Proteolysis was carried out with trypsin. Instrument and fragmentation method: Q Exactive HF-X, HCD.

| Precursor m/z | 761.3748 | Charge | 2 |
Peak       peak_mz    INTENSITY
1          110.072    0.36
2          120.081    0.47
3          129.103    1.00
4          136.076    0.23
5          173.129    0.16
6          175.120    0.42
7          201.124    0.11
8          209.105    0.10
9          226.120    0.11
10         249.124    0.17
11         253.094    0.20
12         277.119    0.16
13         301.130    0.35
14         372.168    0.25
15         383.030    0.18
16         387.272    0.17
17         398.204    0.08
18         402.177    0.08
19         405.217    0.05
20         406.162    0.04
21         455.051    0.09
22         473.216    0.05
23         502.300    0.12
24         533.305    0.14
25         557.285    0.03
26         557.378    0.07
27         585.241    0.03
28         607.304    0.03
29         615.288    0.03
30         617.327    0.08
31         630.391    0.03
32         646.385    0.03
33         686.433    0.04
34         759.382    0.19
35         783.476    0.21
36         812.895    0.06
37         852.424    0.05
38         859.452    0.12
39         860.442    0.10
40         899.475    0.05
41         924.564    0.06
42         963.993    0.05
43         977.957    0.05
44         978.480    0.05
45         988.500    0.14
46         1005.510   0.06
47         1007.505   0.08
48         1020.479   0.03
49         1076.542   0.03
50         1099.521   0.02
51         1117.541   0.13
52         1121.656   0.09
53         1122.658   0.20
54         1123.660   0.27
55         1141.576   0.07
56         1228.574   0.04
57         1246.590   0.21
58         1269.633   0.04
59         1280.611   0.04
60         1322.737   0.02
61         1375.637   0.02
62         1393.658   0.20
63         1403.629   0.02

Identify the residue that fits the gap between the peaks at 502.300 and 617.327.
The difference is 115.027, which corresponds to aspartate (D), residue mass 115.027.

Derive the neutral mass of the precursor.
1520.735 Da, calculated as (m/z − 1.00728) × 2.

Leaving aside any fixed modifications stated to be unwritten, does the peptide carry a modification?
The answer is no.

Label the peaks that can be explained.
y1 (175.120), y3 (387.272), y4 (502.300), y5 (617.327), y7 (859.452), y8 (988.500), y9 (1117.541), y10 (1246.590), y11 (1393.658), b3 (405.217), y9-H2O (1099.521), y10-H2O (1228.574), y10-NH3 2+ (615.288), y11-H2O (1375.637), int. FEE (406.162), immonium F (120.081)

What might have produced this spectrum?
- KFEEEELDDVLR 0.99